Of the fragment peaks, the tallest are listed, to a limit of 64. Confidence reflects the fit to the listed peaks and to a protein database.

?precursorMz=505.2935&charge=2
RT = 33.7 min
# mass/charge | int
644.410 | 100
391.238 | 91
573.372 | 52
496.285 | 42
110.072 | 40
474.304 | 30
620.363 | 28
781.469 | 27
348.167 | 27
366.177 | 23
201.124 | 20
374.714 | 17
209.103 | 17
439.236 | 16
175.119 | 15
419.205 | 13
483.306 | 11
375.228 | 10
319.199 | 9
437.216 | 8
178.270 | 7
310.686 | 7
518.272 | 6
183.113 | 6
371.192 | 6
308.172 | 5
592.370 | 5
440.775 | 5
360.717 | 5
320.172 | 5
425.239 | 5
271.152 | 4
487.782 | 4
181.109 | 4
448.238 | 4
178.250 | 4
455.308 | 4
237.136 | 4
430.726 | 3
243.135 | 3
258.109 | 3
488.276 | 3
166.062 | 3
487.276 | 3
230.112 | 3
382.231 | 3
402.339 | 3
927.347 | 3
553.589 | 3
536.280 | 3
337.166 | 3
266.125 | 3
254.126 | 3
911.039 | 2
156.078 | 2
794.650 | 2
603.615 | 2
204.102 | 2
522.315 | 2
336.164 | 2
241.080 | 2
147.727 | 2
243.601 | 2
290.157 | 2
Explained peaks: y6+ = 644.41 | y7++ = 391.24 | y5+ = 573.37 | p-H2O++ = 496.29 | imm H = 110.07 | y4+ = 474.30 | y7+ = 781.47 | b3-H2O+ = 348.17 | b3+ = 366.18 | a2+ = 201.12 | int HA = 209.10 | y1+ = 175.12 | b4-H2O+ = 419.21 | b4+ = 437.22 | b5-H2O+ = 518.27 | int VHA = 308.17 | y8++ = 440.78 | int HA-CO = 181.11 | int VH = 237.14 | y7-H2O++ = 382.23 | b5+ = 536.28
Sequences that fit: {"EVHAVVTVR": 0.99}
Modifications: none
Chemical formula: C44H76N14O13
Theoretical neutral mass: 1008.5716 Da
Error: +0.8 ppm
Matched intensity: 71%
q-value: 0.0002
Residues the ladder does not order: V6-V8

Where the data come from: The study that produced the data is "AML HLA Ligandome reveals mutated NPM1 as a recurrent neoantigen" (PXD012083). The sample derives from Homo sapiens. The study profiles HLA class I and class II (HLA-DR) ligandomes of primary acute myeloid leukemia tumor samples and two AML cell lines to look for endogenous neoantigens from recurrent shared mutations such as NPM1. Thirteen patient PBMC samples were each measured three times with complementary acquisition methods on an Orbitrap Elite, and the cell lines were measured on a Fusion Lumos. Sample conditions: clinical group: acute myeloid leukemia; extract: HLA-bound peptides (immunoprecipitation). No protease digestion was performed before the peptides were measured. Frag. method: HCD.